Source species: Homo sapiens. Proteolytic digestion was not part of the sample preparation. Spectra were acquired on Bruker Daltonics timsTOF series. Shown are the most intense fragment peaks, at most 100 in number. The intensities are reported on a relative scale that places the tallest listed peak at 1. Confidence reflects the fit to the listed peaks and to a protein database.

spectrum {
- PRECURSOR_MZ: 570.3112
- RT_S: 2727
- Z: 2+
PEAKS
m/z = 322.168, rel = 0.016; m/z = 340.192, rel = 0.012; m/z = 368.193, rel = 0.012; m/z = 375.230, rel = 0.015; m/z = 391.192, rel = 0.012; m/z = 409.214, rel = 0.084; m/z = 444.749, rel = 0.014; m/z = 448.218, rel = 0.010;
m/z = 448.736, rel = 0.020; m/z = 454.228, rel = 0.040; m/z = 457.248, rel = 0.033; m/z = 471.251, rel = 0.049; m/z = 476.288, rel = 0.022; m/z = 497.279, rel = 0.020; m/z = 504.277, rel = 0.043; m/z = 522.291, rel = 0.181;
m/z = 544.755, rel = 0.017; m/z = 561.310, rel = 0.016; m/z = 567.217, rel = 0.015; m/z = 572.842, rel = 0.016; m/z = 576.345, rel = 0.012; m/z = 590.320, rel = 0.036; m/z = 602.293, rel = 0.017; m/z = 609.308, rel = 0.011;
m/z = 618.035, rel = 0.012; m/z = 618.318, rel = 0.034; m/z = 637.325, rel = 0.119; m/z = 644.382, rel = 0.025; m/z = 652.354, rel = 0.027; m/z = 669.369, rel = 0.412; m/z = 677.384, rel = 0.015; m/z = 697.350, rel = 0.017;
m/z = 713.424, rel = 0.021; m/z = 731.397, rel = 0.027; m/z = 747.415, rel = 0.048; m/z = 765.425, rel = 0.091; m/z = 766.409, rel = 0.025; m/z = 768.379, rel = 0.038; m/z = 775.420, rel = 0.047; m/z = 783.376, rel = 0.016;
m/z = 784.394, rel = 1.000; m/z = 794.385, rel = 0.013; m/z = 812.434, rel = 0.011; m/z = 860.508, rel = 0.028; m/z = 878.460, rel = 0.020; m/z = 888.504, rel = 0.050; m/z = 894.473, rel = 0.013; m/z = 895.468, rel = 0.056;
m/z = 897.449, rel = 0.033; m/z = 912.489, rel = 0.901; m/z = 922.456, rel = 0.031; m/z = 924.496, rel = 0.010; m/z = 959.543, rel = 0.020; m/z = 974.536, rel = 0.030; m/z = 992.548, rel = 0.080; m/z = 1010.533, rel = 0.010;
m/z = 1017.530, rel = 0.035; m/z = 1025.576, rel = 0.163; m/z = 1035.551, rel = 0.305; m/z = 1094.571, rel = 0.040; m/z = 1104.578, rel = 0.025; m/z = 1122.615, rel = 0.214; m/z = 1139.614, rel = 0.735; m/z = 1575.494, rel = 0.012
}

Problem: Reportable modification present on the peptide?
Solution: No, nothing to report.

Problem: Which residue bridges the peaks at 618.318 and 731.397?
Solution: A residue mass of 113.084, that of leucine or isoleucine (L/I), matches the observed gap of 113.079.

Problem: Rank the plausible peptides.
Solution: NLKDFISRF
Confidence: high, 99%
Not ruled out: n/a

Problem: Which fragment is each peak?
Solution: {"391.192": "KDF internal", "409.214": "y3", "454.228": "b4-NH3", "471.251": "b4", "504.277": "y4-H2O", "522.291": "y4", "561.310": "prec-H2O(2+)", "590.320": "a5", "618.318": "b5", "652.354": "y5-NH3", "669.369": "y5", "731.397": "b6", "784.394": "y6", "894.473": "y7-H2O", "895.468": "y7-NH3", "912.489": "y7", "974.536": "b8", "1025.576": "y8", "1139.614": "prec"}
Further peaks fit a co-eluting peptide: FVRIGAMLAY (2+), giving b6 644.382, b7 775.420, b8 888.504, b9 959.543